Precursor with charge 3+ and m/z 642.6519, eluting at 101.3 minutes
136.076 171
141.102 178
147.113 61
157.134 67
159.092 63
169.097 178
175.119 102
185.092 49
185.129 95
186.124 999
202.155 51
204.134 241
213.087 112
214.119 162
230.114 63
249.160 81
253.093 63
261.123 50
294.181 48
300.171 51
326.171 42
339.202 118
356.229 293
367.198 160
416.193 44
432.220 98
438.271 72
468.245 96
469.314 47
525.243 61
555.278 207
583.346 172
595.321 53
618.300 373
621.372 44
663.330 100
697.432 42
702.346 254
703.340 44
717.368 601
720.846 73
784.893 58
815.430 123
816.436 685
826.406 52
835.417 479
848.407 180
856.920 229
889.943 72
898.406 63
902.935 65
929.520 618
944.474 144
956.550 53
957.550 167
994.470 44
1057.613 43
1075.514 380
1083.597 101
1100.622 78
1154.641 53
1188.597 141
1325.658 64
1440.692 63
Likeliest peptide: NVTK(carb)DHIMEIFSTYGK (very likely, 90%)
Modified residues: carbamylation on K4
Elemental formula: C85H132N22O27S
Calculated mass: 1924.9353 Da
Matched intensity: 40%
Bond coverage: 13 of 15
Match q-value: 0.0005
Organism: Homo sapiens
Neutral mass: 1924.934 Da
Residues whose order the peaks leave open: N1-V2, T3-K4
Annotated peaks:
* 136.076 = imm(Y)
* 147.113 = y1
* 186.124 = a2
* 204.134 = y2
* 214.119 = b2
* 367.198 = y3
* 468.245 = y4
* 525.243 = TK(carb)DH internal
* 555.278 = y5
* 663.330 = y11²⁺
* 702.346 = y6
* 720.846 = y12²⁺
* 815.430 = y7
* 848.407 = y14-NH3²⁺
* 856.920 = y14²⁺
* 944.474 = y8
* 1075.514 = y9
* 1188.597 = y10
* 1325.658 = y11
* 1440.692 = y12

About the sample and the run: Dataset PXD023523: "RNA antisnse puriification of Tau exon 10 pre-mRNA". The sample was sourced from Homo sapiens. Conditions of this sample: strain: SH-SY5Y; material: cells; genotype: stably expressing Tau minigene; treatment: GAPDH mRNA probe pull-down (control); extract: RNA antisense purification after UV crosslinking. Proteolytic enzyme: trypsin. Peptides were fragmented with HCD and the spectra were recorded on Q Exactive HF.